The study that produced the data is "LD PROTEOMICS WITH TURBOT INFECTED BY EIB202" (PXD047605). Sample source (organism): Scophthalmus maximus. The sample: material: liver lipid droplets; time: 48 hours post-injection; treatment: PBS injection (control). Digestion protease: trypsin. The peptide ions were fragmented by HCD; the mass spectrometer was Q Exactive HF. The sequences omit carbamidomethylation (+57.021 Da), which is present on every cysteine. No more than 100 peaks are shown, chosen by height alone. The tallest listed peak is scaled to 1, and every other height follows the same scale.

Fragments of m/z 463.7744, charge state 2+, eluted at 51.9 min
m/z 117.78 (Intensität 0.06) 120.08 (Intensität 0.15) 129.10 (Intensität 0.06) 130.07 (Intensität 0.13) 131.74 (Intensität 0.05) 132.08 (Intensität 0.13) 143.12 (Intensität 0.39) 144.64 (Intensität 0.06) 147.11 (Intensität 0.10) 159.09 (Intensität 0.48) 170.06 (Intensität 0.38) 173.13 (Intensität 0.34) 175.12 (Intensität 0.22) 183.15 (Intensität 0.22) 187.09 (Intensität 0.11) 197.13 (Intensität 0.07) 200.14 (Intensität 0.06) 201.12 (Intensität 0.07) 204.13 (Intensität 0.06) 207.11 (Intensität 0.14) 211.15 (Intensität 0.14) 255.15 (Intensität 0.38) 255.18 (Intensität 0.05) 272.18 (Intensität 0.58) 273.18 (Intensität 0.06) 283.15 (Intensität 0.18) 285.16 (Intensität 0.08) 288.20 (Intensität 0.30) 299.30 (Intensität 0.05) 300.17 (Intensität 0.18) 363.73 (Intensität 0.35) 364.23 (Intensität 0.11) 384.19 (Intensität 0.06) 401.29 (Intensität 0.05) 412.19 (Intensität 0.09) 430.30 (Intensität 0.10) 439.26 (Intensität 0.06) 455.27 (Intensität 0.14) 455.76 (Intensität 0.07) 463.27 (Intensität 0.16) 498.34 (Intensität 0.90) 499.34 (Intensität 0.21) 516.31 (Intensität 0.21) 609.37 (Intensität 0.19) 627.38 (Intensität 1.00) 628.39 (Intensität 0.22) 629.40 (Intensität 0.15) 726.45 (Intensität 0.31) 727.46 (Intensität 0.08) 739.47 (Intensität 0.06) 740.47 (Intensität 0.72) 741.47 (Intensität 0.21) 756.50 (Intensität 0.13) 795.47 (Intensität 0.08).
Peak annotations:
159.09  immonium W
175.12  y1
183.15  int(PL-28)
211.15  int(PL)
272.18  a2
273.18  a2 13C
288.20  y2
300.17  b2
401.29  y3
455.27  prec-17^2+
498.34  y4
499.34  y4 13C
609.37  y5-18
627.38  y5
628.39  y5 13C
629.40  y5 13C2
740.47  y6
741.47  y6 13C
Candidate: WLEPLLR (confidence 90%)
Monoisotopic mass: 925.5385 Da
Share of listed intensity explained: 55%
Bonds covered: 6 of 6
Neutral mass: 925.534 Da
Order taken from the database: none